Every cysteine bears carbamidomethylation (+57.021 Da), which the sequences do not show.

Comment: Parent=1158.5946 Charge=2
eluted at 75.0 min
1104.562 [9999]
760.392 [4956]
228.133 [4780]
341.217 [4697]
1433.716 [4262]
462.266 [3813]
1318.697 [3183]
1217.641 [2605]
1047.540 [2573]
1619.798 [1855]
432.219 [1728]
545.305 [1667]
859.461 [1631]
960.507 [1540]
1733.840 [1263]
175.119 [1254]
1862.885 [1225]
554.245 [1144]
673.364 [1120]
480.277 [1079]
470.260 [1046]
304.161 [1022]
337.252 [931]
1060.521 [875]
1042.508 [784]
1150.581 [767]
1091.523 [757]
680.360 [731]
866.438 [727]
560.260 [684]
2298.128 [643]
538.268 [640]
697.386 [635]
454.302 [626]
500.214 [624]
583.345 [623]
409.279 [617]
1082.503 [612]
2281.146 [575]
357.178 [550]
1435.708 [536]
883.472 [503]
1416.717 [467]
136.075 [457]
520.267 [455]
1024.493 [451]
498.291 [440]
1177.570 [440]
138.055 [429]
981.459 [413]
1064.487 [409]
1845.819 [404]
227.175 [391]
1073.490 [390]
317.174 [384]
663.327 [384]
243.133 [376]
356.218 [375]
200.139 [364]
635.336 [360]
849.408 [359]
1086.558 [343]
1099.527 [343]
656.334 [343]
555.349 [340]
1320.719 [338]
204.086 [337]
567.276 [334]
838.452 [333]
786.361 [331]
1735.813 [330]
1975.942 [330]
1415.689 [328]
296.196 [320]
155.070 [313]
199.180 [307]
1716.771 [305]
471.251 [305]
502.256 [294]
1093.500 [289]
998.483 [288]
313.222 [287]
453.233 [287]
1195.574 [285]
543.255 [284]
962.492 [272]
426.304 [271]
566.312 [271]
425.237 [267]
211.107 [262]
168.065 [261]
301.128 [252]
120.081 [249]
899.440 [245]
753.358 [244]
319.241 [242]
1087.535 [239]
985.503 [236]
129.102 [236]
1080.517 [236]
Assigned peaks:
mz,ion
175.119,y1
304.161,y2
432.219,y3
545.305,y4
673.364,y5
760.392,y6
859.461,y7
960.507,y8
1047.540,y9
1104.562,y10
1217.641,y11
1318.697,y12
1433.716,y13
1619.798,y14
1733.840,y15
1862.885,y16
228.133,b2
341.217,b3
454.302,b4
583.345,b5
697.386,b6
883.472,b7
998.483,b8
656.334,y5-NH3
1086.558,y10-H2O
1087.535,y10-NH3
211.107,b2-NH3
566.312,b5-NH3
680.360,b6-NH3
866.438,b7-NH3
981.459,b8-NH3
1082.503,b9-NH3
200.139,a2
313.222,a3
426.304,a4
555.349,a5
199.180,int. LL-CO
227.175,int. LL
243.133,int. LE
301.128,int. NW
356.218,int. LLE
357.178,int. LEN
470.260,int. NLLE
543.255,int. LENW
Best candidate: LNLLENWDTLGSTVSQLQER
Assignment confidence: 0.99
PTMs: none; Chemical formula: C100H162N28O35; Error: -0.5 ppm; Backbone bonds with an ion: 18 of 19; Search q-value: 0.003; From protein: Apolipoprotein A-I (Apoa1, Q00623); Position in protein: 67-86; Measured neutral mass: 2315.175 Da

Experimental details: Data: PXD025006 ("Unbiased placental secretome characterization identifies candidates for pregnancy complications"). Sampled organism(s): Mus musculus. Proteins were digested with trypsin. Instrument | Q Exactive.